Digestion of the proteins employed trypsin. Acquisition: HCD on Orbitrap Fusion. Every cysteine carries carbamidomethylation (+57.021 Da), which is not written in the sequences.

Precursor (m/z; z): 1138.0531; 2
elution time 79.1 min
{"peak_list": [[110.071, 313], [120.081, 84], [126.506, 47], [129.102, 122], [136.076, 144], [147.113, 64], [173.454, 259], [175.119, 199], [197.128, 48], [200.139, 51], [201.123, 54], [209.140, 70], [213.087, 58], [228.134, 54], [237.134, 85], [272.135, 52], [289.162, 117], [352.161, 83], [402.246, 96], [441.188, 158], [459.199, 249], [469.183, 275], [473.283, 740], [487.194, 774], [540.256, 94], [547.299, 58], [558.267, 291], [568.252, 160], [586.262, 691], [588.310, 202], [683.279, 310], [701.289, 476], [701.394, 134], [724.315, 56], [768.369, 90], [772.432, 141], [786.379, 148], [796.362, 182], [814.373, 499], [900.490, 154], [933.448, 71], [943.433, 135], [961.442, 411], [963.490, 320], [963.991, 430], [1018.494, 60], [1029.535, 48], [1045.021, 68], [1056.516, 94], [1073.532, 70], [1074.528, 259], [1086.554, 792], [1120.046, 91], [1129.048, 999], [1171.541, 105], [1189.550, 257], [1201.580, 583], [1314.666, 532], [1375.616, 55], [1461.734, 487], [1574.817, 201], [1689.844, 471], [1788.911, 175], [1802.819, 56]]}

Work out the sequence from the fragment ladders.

Charge 2+ and m/z 1138.0531 put the neutral mass of the precursor at 2274.092 Da.

y ions in order from the C-terminus, measured from water plus a proton (19.018):
y1 175.119: +156.101 = R
y2 289.162: +114.043 = N
y3 402.246: +113.084 = L/I
y4 473.283: +71.037 = A
y5 588.310: +115.027 = D
y6 701.394: +113.084 = L/I
y7 772.432: +71.038 = A
y8 900.490: +128.058 = Q
y9 1029.535: +129.045 = E
y10 1086.554: +57.019 = G
y11 1201.580: +115.026 = D
y12 1314.666: +113.086 = L/I
y13 1461.734: +147.068 = F
y14 1574.817: +113.083 = L/I
y15 1689.844: +115.027 = D
y16 1788.911: +99.067 = V
The last y ion falls 486.19 short of MH+, which corresponds to an unassigned stretch

Beginning at a proton (1.007), read the b ions from the N-terminus:
b(n) 487.194: +486.187 = an unassigned stretch
b(n) 586.262: +99.068 = V
b(n) 701.289: +115.027 = D
b(n) 814.373: +113.084 = L/I
b(n) 961.442: +147.069 = F
b(n) 1074.528: +113.086 = L/I
b(n) 1189.550: +115.022 = D
b(n) 1375.616: +186.066 = tentatively W, or A + D, or E + G, order unknown
b(n) 1802.819: +427.203 = an unassigned stretch

Putting the steps together: <486.187>VDLFLDGEQALDALNR. This is not a full sequence. Read L as L or I.

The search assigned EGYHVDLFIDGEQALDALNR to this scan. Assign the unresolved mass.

The gap of 486.187 is EGYH, calculated 486.186.
Peptide mass: 2274.092 Da (calculated).

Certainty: 99%
Peak identities: 110.071 -> imm(H), 120.081 -> imm(F), 136.076 -> imm(Y), 175.119 -> y1, 200.139 -> internal-LN-CO, 209.140 -> internal-HV-CO, 228.134 -> internal-LN, 237.134 -> internal-HV, 272.135 -> y2-NH3, 289.162 -> y2, 352.161 -> internal-HVD, 402.246 -> y3, 459.199 -> a4, 469.183 -> b4-H2O, 473.283 -> y4, 487.194 -> b4, 558.267 -> a5, 568.252 -> b5-H2O, 586.262 -> b5, 588.310 -> y5, 683.279 -> b6-H2O, 701.289 -> b6, 701.394 -> y6, 772.432 -> y7, 786.379 -> a7, 796.362 -> b7-H2O, 814.373 -> b7, 900.490 -> y8, 933.448 -> a8, 943.433 -> b8-H2O, 961.442 -> b8, 963.490 -> y17++, 963.991 -> y17++ isotope, 1029.535 -> y9, 1045.021 -> y18++, 1056.516 -> b9-H2O, 1073.532 -> y19++, 1074.528 -> b9, 1086.554 -> y10, 1129.048 -> precursor-H2O++, 1171.541 -> b10-H2O, 1189.550 -> b10, 1201.580 -> y11, 1314.666 -> y12, 1375.616 -> b12, 1461.734 -> y13, 1574.817 -> y14, 1689.844 -> y15, 1788.911 -> y16, 1802.819 -> b16